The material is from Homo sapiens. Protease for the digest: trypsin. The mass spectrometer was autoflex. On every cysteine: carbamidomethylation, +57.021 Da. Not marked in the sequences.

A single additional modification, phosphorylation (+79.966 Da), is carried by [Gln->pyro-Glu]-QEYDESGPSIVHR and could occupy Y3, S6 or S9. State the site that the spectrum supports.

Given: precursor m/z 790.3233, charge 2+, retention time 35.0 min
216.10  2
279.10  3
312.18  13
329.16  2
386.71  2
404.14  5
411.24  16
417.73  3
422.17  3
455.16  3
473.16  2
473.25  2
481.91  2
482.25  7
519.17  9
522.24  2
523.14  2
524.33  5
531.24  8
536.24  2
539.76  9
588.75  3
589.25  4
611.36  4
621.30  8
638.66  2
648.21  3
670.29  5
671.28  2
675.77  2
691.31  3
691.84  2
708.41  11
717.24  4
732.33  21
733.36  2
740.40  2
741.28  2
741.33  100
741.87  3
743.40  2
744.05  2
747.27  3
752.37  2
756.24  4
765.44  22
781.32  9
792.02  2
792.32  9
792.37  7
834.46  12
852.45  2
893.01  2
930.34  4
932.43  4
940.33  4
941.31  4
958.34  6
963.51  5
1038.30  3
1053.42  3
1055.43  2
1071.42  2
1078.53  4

With the modification on S6 there is a fit to b3 at 404.14, b4 at 519.17 and y9++ at 531.24; with it on Y3 there is not. A fit to y5 at 611.36, y6 at 708.41 and y7 at 765.44 is obtained with S6 and not with S9. The answer is S6, corresponding to [Gln->pyro-Glu]-QEYDES[Phospho]GPSIVHR.

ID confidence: high
Ion assignments:
y2: 312.18
b3: 404.14
y3: 411.24
y8-H3PO4++: 417.73
y9-H3PO4++: 482.25
b4: 519.17
y4: 524.33
y9++: 531.24
y10-H3PO4++: 539.76
y10++: 588.75
y10++ iso1: 589.25
y5: 611.36
y11-H3PO4++: 621.30
b5: 648.21
y11++: 670.29
y6: 708.41
b6-H3PO4: 717.24
precursor-H3PO4++: 741.33
y7: 765.44
precursor-H2O++: 781.32
y8-H3PO4: 834.46
y8: 932.43
b9-H3PO4: 958.34
y9-H3PO4: 963.51
b9-H2O: 1038.30
b10-H3PO4: 1071.42
y10-H3PO4: 1078.53